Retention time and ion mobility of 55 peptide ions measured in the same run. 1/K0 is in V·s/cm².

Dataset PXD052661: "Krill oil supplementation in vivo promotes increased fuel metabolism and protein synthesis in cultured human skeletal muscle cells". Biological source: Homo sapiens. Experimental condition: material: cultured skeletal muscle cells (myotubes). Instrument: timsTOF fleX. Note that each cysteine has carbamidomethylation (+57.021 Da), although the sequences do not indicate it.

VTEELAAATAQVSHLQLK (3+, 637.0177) RT 32.9 min; 1/K0 = 0.883
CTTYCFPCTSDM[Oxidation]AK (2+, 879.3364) RT 19.6 min; 1/K0 = 0.975
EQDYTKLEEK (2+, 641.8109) RT 10.7 min; 1/K0 = 0.870
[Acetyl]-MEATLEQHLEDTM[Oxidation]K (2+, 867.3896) RT 32.5 min; 1/K0 = 1.019
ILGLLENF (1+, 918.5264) RT 55.0 min; 1/K0 = 1.274
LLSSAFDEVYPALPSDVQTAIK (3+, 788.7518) RT 49.3 min; 1/K0 = 0.864
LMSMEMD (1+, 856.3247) RT 27.0 min; 1/K0 = 1.207
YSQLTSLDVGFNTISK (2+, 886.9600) RT 37.6 min; 1/K0 = 1.009
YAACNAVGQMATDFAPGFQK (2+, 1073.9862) RT 37.4 min; 1/K0 = 1.086
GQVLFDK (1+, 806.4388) RT 15.4 min; 1/K0 = 1.194
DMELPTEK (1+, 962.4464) RT 18.7 min; 1/K0 = 1.273
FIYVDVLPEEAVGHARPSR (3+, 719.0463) RT 45.0 min; 1/K0 = 0.872
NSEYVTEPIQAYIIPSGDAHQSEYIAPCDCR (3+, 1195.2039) RT 38.5 min; 1/K0 = 1.022
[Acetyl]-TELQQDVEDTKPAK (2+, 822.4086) RT 21.3 min; 1/K0 = 0.984
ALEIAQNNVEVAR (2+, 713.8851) RT 22.2 min; 1/K0 = 0.910
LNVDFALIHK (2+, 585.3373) RT 30.5 min; 1/K0 = 0.857
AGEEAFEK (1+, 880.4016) RT 13.5 min; 1/K0 = 1.231
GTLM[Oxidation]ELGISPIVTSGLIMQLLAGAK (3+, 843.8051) RT 65.3 min; 1/K0 = 1.009
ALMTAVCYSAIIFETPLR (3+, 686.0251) RT 55.3 min; 1/K0 = 0.875
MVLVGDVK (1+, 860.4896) RT 21.5 min; 1/K0 = 1.232
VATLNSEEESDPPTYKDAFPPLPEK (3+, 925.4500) RT 31.4 min; 1/K0 = 0.901
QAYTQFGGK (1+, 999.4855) RT 11.5 min; 1/K0 = 1.266
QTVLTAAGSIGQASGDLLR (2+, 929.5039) RT 37.9 min; 1/K0 = 1.037
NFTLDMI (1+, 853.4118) RT 46.7 min; 1/K0 = 1.225
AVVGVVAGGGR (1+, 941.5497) RT 13.9 min; 1/K0 = 1.267
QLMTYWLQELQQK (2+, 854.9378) RT 47.3 min; 1/K0 = 0.984
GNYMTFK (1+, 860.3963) RT 16.0 min; 1/K0 = 1.218
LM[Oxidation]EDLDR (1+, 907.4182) RT 10.6 min; 1/K0 = 1.224
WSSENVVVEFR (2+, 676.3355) RT 30.7 min; 1/K0 = 0.865
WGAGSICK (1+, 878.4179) RT 13.7 min; 1/K0 = 1.227
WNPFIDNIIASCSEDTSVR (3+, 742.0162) RT 48.3 min; 1/K0 = 0.894
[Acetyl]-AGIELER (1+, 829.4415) RT 24.7 min; 1/K0 = 1.212
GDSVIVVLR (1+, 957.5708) RT 27.0 min; 1/K0 = 1.269
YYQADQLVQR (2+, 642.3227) RT 18.2 min; 1/K0 = 0.857
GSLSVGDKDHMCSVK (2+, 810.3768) RT 11.0 min; 1/K0 = 0.966
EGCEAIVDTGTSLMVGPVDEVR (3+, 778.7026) RT 41.4 min; 1/K0 = 0.899
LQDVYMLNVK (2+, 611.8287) RT 28.7 min; 1/K0 = 0.856
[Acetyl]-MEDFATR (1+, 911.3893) RT 26.8 min; 1/K0 = 1.250
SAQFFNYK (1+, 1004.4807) RT 20.8 min; 1/K0 = 1.275
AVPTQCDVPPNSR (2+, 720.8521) RT 12.3 min; 1/K0 = 0.875
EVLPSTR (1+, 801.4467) RT 11.1 min; 1/K0 = 1.150
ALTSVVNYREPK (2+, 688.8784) RT 17.0 min; 1/K0 = 0.941
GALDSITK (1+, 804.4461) RT 15.6 min; 1/K0 = 1.178
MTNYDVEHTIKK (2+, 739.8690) RT 11.8 min; 1/K0 = 0.928
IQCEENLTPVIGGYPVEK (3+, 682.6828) RT 32.1 min; 1/K0 = 0.889
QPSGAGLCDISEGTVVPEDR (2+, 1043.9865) RT 27.9 min; 1/K0 = 1.061
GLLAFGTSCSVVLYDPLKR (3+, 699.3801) RT 46.0 min; 1/K0 = 0.892
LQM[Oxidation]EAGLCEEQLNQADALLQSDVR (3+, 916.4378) RT 39.7 min; 1/K0 = 0.922
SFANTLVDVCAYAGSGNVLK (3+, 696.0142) RT 42.5 min; 1/K0 = 0.883
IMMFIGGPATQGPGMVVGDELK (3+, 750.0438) RT 48.8 min; 1/K0 = 0.905
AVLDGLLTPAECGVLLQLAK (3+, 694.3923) RT 57.6 min; 1/K0 = 0.882
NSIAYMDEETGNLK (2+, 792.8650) RT 22.9 min; 1/K0 = 0.937
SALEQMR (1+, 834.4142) RT 10.5 min; 1/K0 = 1.202
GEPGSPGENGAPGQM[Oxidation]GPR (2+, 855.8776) RT 9.3 min; 1/K0 = 0.925
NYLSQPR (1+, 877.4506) RT 10.5 min; 1/K0 = 1.231